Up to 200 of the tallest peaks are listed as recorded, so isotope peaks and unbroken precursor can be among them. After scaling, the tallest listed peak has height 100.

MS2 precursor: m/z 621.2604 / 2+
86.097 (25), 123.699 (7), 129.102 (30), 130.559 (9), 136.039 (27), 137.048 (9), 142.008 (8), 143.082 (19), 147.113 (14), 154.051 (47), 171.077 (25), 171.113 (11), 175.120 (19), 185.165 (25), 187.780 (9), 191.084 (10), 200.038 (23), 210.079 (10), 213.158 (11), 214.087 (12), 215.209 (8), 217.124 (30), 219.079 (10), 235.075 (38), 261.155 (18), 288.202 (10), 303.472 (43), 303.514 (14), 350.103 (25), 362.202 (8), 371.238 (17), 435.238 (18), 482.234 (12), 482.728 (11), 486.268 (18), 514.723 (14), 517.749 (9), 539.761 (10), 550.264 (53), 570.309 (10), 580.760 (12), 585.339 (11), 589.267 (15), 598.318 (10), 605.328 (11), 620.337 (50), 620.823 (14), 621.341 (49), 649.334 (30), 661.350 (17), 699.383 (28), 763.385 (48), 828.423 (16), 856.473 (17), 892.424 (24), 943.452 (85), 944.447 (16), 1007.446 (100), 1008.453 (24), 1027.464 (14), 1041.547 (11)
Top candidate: SM[Oxidation]DENVDM[Oxidation]LR (99%)
Molecular formula: C47H80N14O21S2; Calculated mass: 1240.5064 Da; Precursor error: -0.1 ppm; Matched intensity: 46%; Cleavages seen: 8 of 9; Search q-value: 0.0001; Protein match: Copper homeostasis protein cutC homolog (CG6136, Q9VF71); Organism: Drosophila melanogaster
Fragment assignments: 86.10 L/I immonium, 171.08 b2-CH4SO, 175.12 y1, 235.08 b2, 288.20 y2, 350.10 b3, 371.24 y3-CH4SO, 435.24 y3, 486.27 y4-CH4SO, 550.26 y4, 585.34 y5-CH4SO, 649.33 y5, 699.38 y6-CH4SO, 763.39 y6, 828.42 y7-CH4SO, 892.42 y7, 943.45 y8-CH4SO, 1007.45 y8, 1008.45 y8 13C

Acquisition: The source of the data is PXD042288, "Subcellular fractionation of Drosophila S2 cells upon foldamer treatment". Sample species: Drosophila melanogaster. Sample conditions: material: cultured cells; medium: Schneider's Drosophila medium; time: 48 h. The protease used was trypsin. Peptides were fragmented with HCD and the spectra were recorded on Q Exactive HF.